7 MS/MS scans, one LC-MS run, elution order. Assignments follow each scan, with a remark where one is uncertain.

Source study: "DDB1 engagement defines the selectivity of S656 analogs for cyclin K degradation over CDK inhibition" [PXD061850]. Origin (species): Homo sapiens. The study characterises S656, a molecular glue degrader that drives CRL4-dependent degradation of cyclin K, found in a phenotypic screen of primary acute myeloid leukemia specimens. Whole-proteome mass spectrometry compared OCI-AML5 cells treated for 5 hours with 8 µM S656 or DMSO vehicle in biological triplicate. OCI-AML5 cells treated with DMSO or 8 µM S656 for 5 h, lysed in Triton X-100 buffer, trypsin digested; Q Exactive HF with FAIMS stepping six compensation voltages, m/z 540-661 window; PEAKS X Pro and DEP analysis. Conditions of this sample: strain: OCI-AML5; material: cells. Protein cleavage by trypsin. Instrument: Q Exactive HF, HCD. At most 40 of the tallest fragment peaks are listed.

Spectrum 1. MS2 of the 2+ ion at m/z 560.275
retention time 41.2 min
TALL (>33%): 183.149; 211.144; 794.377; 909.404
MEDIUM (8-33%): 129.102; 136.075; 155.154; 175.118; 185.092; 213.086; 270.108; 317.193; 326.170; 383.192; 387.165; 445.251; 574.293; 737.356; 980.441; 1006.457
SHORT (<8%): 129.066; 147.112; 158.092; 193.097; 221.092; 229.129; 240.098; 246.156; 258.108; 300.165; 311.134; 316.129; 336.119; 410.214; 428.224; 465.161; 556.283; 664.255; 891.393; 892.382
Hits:
1) [+26.0157]-IADGYEQAAR [80%]
Precursor neutral mass: 1118.535 Da
Peak annotations: y(1) = 175.118 | y(2) = 246.156 | y(3) = 317.193 | y(4) = 445.251 | y(5) = 574.293 | y(6) = 737.356 | y(7) = 794.377 | y(8) = 909.404 | y(9) = 980.441 | b(2) = 211.144 | b(3) = 326.170 | b(4) = 383.192 | y(1)-NH3 = 158.092 | y(2)-NH3 = 229.129 | y(3)-NH3 = 300.165 | y(4)-NH3 = 428.224 | y(5)-H2O = 556.283 | y(8)-H2O = 891.393 | y(8)-NH3 = 892.382 | a(2) = 183.149 | int GY-CO = 193.097 | int GY = 221.092 | int EQ-H2O = 240.098 | int EQ = 258.108 | int DGY = 336.119 | int DGYE = 465.161 | Imm-Y = 136.075

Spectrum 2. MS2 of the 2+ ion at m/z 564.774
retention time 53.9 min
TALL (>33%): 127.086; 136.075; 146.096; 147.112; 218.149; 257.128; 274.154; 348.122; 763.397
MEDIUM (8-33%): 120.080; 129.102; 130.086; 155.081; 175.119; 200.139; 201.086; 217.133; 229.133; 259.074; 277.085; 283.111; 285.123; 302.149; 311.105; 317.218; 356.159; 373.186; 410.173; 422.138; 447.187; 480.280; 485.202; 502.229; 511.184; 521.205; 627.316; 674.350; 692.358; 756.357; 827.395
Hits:
1) [+26.0157]-QFAEM[+15.9949]YVAK [85%]
Intensity explained: 71%; Precursor neutral mass: 1127.533 Da; Order not shown by the fragments: none
Peak annotations: y(1) = 147.112 | y(2) = 218.149 | y(3) = 317.218 | y(4) = 480.280 | y(5) = 627.316 | y(6) = 756.357 | y(7) = 827.395 | b(1) = 155.081 | b(2) = 302.149 | b(3) = 373.186 | b(4) = 502.229 | y(1)-H2O = 129.102 | y(1)-NH3 = 130.086 | y(2)-H2O = 200.139 | y(6)-CH4SO = 692.358 | y(7)-CH4SO = 763.397 | b(2)-NH3 = 285.123 | b(3)-NH3 = 356.159 | b(4)-NH3 = 485.202 | a(1) = 127.086 | a(2) = 274.154 | int AE = 201.086 | int EM[+15.9949]-H2O = 259.074 | int EM[+15.9949] = 277.085 | int M[+15.9949]Y-CO = 283.111 | int M[+15.9949]Y = 311.105 | int AEM[+15.9949] = 348.122 | int M[+15.9949]YV = 410.173 | int AEM[+15.9949]Y = 511.184 | Imm-F = 120.080 | Imm-Y = 136.075

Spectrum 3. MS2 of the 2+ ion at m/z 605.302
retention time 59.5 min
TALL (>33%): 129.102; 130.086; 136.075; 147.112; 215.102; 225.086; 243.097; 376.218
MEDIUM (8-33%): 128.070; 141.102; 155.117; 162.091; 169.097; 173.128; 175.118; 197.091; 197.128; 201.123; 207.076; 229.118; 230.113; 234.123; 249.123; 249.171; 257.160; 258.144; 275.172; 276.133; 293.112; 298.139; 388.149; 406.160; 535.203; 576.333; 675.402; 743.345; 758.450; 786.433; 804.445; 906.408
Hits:
1) [+26.0157]-ESYEVSLTQK [90%]
Intensity explained: 74%; Precursor neutral mass: 1208.589 Da; Order not shown by the fragments: E1-S2, S6-L7
Peak annotations: y(1) = 147.112 | y(2) = 275.172 | y(3) = 376.218 | y(5) = 576.333 | y(6) = 675.402 | y(7) = 804.445 | b(2) = 243.097 | b(3) = 406.160 | b(4) = 535.203 | y(1)-H2O = 129.102 | y(1)-NH3 = 130.086 | y(2)-H2O = 257.160 | y(2)-NH3 = 258.144 | y(7)-H2O = 786.433 | b(2)-H2O = 225.086 | b(3)-H2O = 388.149 | a(1) = 128.070 | a(2) = 215.102 | int SL-CO = 173.128 | int SL = 201.123 | int EV = 229.118 | int TQ = 230.113 | int YE = 293.112 | Imm-Y = 136.075

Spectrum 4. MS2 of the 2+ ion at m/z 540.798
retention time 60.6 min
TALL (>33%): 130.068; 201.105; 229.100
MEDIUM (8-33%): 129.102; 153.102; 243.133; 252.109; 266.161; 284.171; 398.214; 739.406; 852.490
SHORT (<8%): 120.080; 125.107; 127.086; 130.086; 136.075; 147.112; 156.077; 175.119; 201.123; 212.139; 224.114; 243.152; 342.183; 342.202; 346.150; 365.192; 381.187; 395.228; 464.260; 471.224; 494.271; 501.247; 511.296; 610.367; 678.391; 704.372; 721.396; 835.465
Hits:
1) [+26.0157]-AMIEVINHK [85%]
Intensity explained: 73%; Precursor neutral mass: 1079.581 Da; Order not shown by the fragments: A1-M2
Peak annotations: y(1) = 147.112 | y(2) = 284.171 | y(3) = 398.214 | y(4) = 511.296 | y(5) = 610.367 | y(6) = 739.406 | y(7) = 852.490 | b(2) = 229.100 | b(3) = 342.183 | b(4) = 471.224 | y(1)-H2O = 129.102 | y(1)-NH3 = 130.086 | y(2)-H2O = 266.161 | y(3)-NH3 = 381.187 | y(4)-NH3 = 494.271 | y(6)-H2O = 721.396 | y(7)-NH3 = 835.465 | a(2) = 201.105 | int NH-CO = 224.114 | int IE = 243.133 | int NH = 252.109 | int IEV = 342.202 | int INH = 365.192 | int VINH = 464.260

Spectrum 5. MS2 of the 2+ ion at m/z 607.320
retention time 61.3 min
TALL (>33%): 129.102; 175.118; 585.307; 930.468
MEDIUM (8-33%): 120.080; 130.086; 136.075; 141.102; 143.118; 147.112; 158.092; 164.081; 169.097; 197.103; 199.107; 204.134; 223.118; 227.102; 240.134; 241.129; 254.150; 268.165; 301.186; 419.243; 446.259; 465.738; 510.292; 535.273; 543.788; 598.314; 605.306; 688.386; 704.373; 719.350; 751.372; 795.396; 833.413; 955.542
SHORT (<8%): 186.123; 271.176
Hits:
1) [+26.0157]-TRPEVGEMLR [90%]
Intensity explained: 33%; Precursor neutral mass: 1212.625 Da; Order not shown by the fragments: G6-E7, M8-L9
Peak annotations: y(1) = 175.118 | y(3) = 419.243 | y(5) = 605.306 | y(6) = 704.373 | y(7) = 833.413 | y(8) = 930.468 | y(8)²⁺ = 465.738 | y(9)²⁺ = 543.788 | b(7) = 795.396 | y(1)-NH3 = 158.092 | y(2)-NH3 = 271.176 | y(9)-NH3²⁺ = 535.273 | precursor-H2O²⁺ = 598.314

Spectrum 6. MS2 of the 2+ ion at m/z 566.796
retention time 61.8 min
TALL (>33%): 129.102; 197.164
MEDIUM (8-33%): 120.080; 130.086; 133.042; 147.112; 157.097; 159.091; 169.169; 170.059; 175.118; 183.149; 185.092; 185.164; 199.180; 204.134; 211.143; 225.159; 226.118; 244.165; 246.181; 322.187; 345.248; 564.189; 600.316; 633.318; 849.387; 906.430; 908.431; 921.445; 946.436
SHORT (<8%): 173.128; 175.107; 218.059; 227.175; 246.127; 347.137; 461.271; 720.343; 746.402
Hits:
1) [+26.0157]-VVGC[+57.0215]SC[+57.0215]VVVK [40%]
Precursor neutral mass: 1131.577 Da
Peak annotations: y(1) = 147.112 | y(2) = 246.181 | y(3) = 345.248 | y(8) = 908.431 | b(2) = 225.159 | y(1)-H2O = 129.102 | y(1)-NH3 = 130.086 | a(2) = 197.164 | int SC[+57.0215]V = 347.137 | Imm-C(cam) = 133.042

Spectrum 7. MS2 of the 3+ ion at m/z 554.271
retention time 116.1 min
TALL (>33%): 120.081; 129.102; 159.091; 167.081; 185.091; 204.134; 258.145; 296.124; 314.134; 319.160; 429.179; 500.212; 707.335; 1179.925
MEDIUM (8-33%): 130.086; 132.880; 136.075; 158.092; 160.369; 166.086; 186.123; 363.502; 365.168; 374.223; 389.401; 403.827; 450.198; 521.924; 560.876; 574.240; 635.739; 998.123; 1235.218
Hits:
1) [+26.0157]-ASEWVQQVSGLMDGK [90%]
Intensity explained: 56%; Precursor neutral mass: 1659.791 Da; Order not shown by the fragments: A1-S2, V5-V8, S9-L11, G14-K15
Peak annotations: y(2) = 204.134 | y(3) = 319.160 | y(4) = 450.198 | y(7) = 707.335 | b(2) = 185.091 | b(3) = 314.134 | b(4) = 500.212 | y(1)-H2O = 129.102 | y(1)-NH3 = 130.086 | y(2)-H2O = 186.123 | b(2)-H2O = 167.081 | b(3)-H2O = 296.124 | int SGL = 258.145 | Imm-W = 159.091